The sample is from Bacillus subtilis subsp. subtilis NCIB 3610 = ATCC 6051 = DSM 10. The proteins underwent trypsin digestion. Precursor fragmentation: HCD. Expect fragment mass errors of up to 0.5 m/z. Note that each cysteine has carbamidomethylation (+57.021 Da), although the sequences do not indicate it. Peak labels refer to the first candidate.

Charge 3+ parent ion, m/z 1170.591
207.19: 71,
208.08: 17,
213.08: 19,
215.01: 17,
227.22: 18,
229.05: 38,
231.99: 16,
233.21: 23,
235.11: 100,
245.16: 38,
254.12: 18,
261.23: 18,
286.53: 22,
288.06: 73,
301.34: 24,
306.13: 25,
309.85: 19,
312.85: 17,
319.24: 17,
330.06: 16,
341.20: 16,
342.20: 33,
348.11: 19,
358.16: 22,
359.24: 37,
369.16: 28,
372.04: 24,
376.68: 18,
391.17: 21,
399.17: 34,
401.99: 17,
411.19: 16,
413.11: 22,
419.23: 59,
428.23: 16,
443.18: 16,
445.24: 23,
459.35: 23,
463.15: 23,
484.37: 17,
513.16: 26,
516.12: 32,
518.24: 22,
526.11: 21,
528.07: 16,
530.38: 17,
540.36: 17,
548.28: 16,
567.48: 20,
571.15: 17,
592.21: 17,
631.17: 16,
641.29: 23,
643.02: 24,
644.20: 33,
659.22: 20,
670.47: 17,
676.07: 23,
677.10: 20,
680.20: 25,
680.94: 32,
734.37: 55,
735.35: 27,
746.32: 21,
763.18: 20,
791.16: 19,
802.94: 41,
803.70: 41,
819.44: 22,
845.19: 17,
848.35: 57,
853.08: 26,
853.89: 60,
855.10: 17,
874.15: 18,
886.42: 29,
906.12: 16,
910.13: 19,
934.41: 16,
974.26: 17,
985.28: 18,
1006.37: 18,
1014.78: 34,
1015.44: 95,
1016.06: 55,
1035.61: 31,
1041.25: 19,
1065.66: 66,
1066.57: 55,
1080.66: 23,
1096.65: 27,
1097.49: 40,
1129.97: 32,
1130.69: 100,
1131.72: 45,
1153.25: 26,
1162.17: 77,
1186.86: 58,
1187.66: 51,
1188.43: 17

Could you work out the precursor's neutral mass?
3508.751 Da, from (m/z − 1.00728) × 3.

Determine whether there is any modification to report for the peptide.
No modification to report.

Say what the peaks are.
[(359.24, "y3+"), (734.37, "y6+"), (567.48, "y10++"), (802.94, "y15++"), (853.89, "y16++"), (910.13, "y17++"), (1015.44, "y19++"), (1065.66, "y20++"), (1129.97, "y21++"), (1186.86, "y22++"), (235.11, "b2+"), (348.11, "b3+"), (463.15, "b4+"), (592.21, "b5+"), (763.18, "b7+"), (341.20, "y3-H2O+"), (445.24, "b4-H2O+"), (746.32, "b7-NH3+"), (207.19, "a2+"), (735.35, "y6+ isotope")]

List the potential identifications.
SFLDENGFLDIETPILTGSTPEGARDYLVPSR (confident)

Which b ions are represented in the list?
b2, b3, b4, b5 and b7.

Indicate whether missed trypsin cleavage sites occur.
Total missed: 1 (after R25).